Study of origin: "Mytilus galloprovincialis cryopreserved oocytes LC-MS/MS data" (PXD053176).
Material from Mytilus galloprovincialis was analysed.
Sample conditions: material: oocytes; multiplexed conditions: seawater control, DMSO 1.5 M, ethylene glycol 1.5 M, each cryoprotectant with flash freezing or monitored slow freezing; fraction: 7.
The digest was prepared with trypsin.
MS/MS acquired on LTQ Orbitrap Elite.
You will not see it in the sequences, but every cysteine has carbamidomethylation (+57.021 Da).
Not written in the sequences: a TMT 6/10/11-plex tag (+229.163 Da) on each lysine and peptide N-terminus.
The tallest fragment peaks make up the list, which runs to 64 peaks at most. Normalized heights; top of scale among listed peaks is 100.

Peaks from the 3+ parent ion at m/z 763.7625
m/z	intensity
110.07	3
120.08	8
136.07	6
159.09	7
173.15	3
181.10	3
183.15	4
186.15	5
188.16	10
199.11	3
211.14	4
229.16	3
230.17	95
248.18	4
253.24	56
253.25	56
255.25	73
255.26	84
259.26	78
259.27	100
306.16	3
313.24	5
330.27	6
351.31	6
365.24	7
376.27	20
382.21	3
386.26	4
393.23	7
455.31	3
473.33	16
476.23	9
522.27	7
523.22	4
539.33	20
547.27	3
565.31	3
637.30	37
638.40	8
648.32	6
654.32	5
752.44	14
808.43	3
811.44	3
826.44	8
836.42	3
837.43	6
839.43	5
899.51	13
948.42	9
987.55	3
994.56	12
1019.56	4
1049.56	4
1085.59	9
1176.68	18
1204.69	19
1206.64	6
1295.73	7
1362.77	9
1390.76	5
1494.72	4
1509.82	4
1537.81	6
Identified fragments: {"imm F": 120.08, "imm Y": 136.07, "imm W": 159.09, "whole tag": 230.17, "a1": 365.24, "y1": 376.27, "b1": 393.23, "b2": 522.27, "y2": 539.33, "b3": 637.30, "y3": 638.40, "y4": 752.44, "b9++": 826.44, "y5": 899.51, "b4": 994.56, "y6": 1085.59, "b6": 1204.69, "y8": 1295.73, "a7": 1362.77, "b7": 1390.76}
Rank 1: YEDKPIWFNVYK
Assignment confidence: near certain, 99%
Modified residues: only the fixed ones | Formula: C103[13C]12H168N19[15N]3O26 | Precursor mass error: -6.9 ppm | Bond coverage: 10 of 11 | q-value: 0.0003 | Observed mass: 2288.266 Da | Residues the ladder does not order: P5-I6